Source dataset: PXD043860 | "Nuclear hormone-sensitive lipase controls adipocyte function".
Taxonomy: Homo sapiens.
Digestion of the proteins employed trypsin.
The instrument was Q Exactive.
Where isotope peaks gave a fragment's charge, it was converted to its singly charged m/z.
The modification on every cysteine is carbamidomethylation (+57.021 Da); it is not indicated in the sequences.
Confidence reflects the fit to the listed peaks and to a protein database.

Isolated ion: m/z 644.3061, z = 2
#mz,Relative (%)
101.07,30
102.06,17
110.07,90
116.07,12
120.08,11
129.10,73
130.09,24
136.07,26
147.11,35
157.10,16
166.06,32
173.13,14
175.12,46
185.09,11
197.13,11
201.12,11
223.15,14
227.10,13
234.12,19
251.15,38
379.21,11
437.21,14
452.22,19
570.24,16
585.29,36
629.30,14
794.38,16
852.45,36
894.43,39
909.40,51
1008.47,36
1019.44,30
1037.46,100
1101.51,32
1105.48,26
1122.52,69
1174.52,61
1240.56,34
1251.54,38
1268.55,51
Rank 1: LHQDINDYNR
Estimated probability: 99%
Elemental formula: C54H82N18O19
Backbone bonds with an ion: 6 of 9
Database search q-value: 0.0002
Species: Homo sapiens
Neutral mass: 1286.598 Da
Order not fixed by the main ion series: I5-D7, Y8-N9
Annotation: 1037.46 -> y(8)+; 110.07 -> H immonium; 1174.52 -> y(9)+; 909.40 -> y(7)+; 175.12 -> y(1)+; 251.15 -> b(2)+; 101.07 -> Q immonium; 136.07 -> Y immonium; 452.22 -> y(3)+; 794.38 -> y(6)+; 223.15 -> a(2)+; 379.21 -> b(3)+